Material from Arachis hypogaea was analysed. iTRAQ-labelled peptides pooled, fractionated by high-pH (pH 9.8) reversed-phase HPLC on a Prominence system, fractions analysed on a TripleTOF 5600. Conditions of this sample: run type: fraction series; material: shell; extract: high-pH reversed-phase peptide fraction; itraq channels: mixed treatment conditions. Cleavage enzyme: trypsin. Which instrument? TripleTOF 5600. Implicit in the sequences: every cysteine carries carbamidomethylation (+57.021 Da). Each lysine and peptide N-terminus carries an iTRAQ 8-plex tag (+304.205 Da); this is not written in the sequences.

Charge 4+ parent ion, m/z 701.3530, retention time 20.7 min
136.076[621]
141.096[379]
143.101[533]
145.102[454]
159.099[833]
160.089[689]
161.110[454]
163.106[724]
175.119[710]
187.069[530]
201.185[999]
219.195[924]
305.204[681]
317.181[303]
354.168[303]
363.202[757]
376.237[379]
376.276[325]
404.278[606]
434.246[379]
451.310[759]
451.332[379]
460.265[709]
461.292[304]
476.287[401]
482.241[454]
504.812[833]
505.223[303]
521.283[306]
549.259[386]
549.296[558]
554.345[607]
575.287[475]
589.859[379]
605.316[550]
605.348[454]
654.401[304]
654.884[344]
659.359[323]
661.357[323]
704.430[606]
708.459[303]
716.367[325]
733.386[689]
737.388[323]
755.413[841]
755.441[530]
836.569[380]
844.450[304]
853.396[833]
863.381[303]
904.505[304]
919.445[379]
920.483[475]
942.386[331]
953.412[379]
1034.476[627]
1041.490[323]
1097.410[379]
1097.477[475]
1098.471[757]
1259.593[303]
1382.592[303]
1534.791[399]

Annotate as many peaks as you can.
175.119 = y1, 363.202 = y3, 476.287 = y4, 605.316 = y5, 733.386 = y6, 919.445 = y8, 1034.476 = y9, 404.278 = b1, 836.569 = b2, 504.812 = b4²⁺, 554.345 = b5²⁺, 654.401 = b7²⁺, 755.413 = b9²⁺, 716.367 = y6-NH3

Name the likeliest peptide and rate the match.
VKGDVAESDMQDGEQEITSR
Estimated probability: 0.99

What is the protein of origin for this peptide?
CLP protease regulatory subunit CLPX3 (DS421_19g657900, A0A6B9V9H3), residues 655 to 674; number of other genes with the same peptide: 1.

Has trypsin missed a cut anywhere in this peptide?
1 missed: after K2.

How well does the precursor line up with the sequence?
Since the calculated m/z is 701.3563, the error works out to -4.8 ppm.